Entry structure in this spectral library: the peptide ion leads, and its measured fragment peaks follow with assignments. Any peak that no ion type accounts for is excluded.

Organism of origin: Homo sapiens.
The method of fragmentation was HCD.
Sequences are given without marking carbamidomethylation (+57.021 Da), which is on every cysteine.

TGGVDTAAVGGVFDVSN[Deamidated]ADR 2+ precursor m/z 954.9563
• 159.077 / 0.092 = b2
• 175.119 / 0.425 = y1
• 216.098 / 0.332 = b3
• 270.109 / 0.088 = internal DTA-H2O
• 272.125 / 0.080 = internal GVD
• 287.171 / 0.235 = a4
• 288.119 / 0.095 = internal DTA
• 315.166 / 0.173 = b4
• 329.146 / 0.163 = internal GGVD
• 359.157 / 0.115 = internal DTAA
• 361.183 / 0.470 = y3
• 412.182 / 0.127 = b5-H2O
• 430.192 / 0.204 = b5
• 476.214 / 0.105 = y4
• 563.242 / 0.117 = y5
• 584.267 / 0.177 = b7-H2O
• 602.279 / 0.095 = b7
• 655.304 / 0.197 = b8-H2O
• 662.308 / 0.342 = y6
• 673.314 / 0.121 = b8
• 754.375 / 0.079 = b9-H2O
• 777.343 / 0.098 = y7
• 924.409 / 0.242 = y8
• 1023.487 / 0.076 = y9
• 1080.502 / 0.220 = y10
• 1137.519 / 1.000 = y11
• 1236.590 / 0.615 = y12
• 1307.625 / 0.661 = y13
• 1378.663 / 0.289 = y14
• 1479.717 / 0.172 = y15
• 1594.739 / 0.225 = y16
P(correct): 90%

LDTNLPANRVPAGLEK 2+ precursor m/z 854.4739
• 129.102 / 0.088 = y1-H2O
• 130.086 / 0.086 = y1-NH3
• 147.113 / 0.164 = y1
• 216.098 / 0.160 = internal TN
• 229.118 / 0.124 = b2
• 258.145 / 0.135 = y2-H2O
• 276.155 / 0.151 = y2
• 329.182 / 0.053 = internal TNL
• 330.165 / 0.060 = b3
• 331.125 / 0.084 = internal DTN
• 416.212 / 0.052 = a4
• 426.199 / 0.116 = b4-H2O
• 444.208 / 0.310 = b4
• 446.263 / 0.085 = y4
• 529.299 / 0.147 = a5
• 540.268 / 0.063 = b5-NH3
• 557.293 / 0.206 = b5
• 576.330 / 0.270 = y11^2
• 614.351 / 0.337 = y6
• 632.874 / 0.066 = y12^2
• 740.416 / 0.363 = y14^2
• 740.918 / 0.383 = y14^2+i
• 845.470 / 0.063 = prec-H2O^2
• 845.966 / 0.176 = prec-NH3^2
• 995.529 / 0.062 = b9
• 1066.595 / 0.079 = a10
• 1094.594 / 0.202 = b10
• 1133.652 / 0.059 = y11-H2O
• 1134.633 / 0.106 = y11-NH3
• 1151.652 / 1.000 = y11
• 1264.727 / 0.070 = y12
• 1432.784 / 0.082 = b14
• 1561.831 / 0.059 = b15
P(correct): 99%

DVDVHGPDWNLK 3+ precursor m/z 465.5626
• 110.072 / 0.279 = immonium H
• 129.102 / 0.118 = y1-H2O
• 130.086 / 0.062 = y1-NH3
• 147.113 / 0.113 = y1
• 159.092 / 0.106 = immonium W
• 187.108 / 1.000 = a2
• 195.088 / 0.049 = internal HG
• 215.103 / 0.089 = b2
• 237.135 / 0.042 = internal VH
• 260.197 / 0.061 = y2
• 352.162 / 0.134 = internal DVH
• 409.182 / 0.033 = b8-H2O^2
• 483.743 / 0.327 = y8^2
• 533.278 / 0.051 = y9^2
• 560.321 / 0.073 = y4
• 590.791 / 0.189 = y10^2
• 772.400 / 0.073 = y6
• 829.420 / 0.208 = y7
• 966.480 / 0.036 = y8
P(correct): 99%